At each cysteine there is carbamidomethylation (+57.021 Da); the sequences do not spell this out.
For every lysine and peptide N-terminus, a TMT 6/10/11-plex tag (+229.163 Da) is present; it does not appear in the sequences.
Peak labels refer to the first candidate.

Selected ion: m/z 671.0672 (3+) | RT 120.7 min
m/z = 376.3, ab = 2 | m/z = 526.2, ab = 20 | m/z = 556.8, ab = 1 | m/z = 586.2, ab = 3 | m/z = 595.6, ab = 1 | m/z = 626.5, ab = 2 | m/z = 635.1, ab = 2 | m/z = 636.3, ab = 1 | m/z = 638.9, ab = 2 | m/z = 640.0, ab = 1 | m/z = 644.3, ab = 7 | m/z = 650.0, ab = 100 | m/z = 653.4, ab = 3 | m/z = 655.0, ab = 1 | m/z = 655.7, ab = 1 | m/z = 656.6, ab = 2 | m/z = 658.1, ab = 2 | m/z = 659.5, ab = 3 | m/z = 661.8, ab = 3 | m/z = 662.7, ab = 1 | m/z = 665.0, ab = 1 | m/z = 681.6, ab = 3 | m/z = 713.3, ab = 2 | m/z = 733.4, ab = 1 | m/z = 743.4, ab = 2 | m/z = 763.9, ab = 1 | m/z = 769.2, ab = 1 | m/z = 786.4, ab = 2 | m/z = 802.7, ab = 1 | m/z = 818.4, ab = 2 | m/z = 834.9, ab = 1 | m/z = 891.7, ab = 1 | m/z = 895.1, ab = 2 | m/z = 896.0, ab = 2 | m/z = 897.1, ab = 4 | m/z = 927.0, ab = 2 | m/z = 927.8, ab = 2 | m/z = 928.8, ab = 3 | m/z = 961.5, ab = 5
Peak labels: 376.3 y(1), 526.2 y(5)(2+), 586.2 b(3), 961.5 b(6)
Leading candidate: LQDM[Oxidation]LDGFIKK
Confidence in the match: fairly confident, 90%
Modifications: oxidation on M4; Monoisotopic mass: 2010.1792 Da; Error: +0.3 ppm; Cleavages seen: 3 of 10; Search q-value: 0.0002; From protein: Eukaryotic translation initiation factor 5 (EIF5, P55010); Location: 85-95; Protein's organism: Homo sapiens; Order not shown by the fragments: L1-D3, M4-D6, G7-K10

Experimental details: The biological source of the sample is Homo sapiens. Recorded for this sample: run type: fraction series; material: hiPSC-derived pancreatic endocrine cells and adult pancreatic islets (mixed in TMT pool); extract: basic pH reversed-phase peptide fraction. Proteins were digested with trypsin. Tandem mass spectra were obtained on Orbitrap Fusion by means of CID fragmentation. Fragments were measured at unit resolution, so match them within 0.5 m/z.